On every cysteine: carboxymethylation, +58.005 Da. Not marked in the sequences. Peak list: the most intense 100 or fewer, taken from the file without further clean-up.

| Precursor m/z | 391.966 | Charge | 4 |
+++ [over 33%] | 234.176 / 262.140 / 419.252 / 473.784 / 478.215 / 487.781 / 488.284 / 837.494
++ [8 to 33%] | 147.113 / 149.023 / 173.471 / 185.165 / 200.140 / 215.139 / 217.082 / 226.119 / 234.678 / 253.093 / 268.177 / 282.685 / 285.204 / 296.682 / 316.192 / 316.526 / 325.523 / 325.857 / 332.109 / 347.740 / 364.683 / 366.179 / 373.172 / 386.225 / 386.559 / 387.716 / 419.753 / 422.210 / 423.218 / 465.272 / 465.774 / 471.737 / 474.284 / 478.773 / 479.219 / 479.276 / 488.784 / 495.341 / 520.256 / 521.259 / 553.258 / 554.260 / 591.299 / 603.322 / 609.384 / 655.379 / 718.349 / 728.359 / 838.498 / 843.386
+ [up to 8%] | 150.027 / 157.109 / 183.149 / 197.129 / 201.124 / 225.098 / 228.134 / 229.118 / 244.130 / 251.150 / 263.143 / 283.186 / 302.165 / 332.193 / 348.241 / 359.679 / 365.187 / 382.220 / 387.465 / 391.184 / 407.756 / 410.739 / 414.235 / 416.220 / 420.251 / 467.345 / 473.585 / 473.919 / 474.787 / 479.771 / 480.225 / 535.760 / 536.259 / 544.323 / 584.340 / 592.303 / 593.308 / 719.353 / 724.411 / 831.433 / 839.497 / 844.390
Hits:
1. RKPLNIDHLSEDK (very high, 99%)
Formula: C67H113N21O22 | Calculated monoisotopic mass: 1563.8369 Da | Share of listed intensity explained: 58% | Protein match: Troponin T, fast skeletal muscle (TNNT3, Q75NG9) | Protein positions: 196-208 | Taxon: Sus scrofa
Assignments: 147.113 is y1, 262.140 is y2, 478.215 is y4, 591.299 is y5, 728.359 is y6, 364.683 is y6(2+), 843.386 is y7, 535.760 is y9(2+), 285.204 is b2, 495.341 is b4, 609.384 is b5, 837.494 is b7, 419.252 is b7(2+), 487.781 is b8(2+), 325.523 is b8(3+), 544.323 is b9(2+), 473.585 is b12(3+), 244.130 is y2-18, 373.172 is y3-18, 268.177 is b2-17, 296.682 is b5-17(2+), 410.739 is b7-17(2+), 478.773 is b8-18(2+), 467.345 is a4, 387.465 is prec-18(4+), 200.140 is internal LN-28, 201.124 is internal LS, 217.082 is internal SE, 225.098 is internal DH-28, 228.134 is internal LN, 229.118 is internal ID, 251.150 is internal HL, 253.093 is internal DH, 332.109 is internal SED, 366.179 is internal IDH, 480.225 is internal NIDH, 263.143 is y2 M+1, 325.857 is b8(3+) M+1, 365.187 is y6(2+) M+1, 387.716 is prec-18(4+) M+1, 419.753 is b7(2+) M+1, 420.251 is b7(2+) M+2, 473.919 is b12(3+) M+1, 479.219 is y4 M+1, 479.276 is b8-18(2+) M+1, 488.284 is b8(2+) M+1, 488.784 is b8(2+) M+2, 536.259 is y9(2+) M+1, 592.303 is y5 M+1, 838.498 is b7 M+1, 839.497 is b7 M+2, 844.390 is y7 M+1

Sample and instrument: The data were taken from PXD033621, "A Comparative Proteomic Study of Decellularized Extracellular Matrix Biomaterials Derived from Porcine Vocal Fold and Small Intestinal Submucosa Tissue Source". Biological source: Sus scrofa. Sample details: material: vocal fold; treatment: native (not decellularized). The peptides result from digestion with trypsin. MS used: Orbitrap Fusion.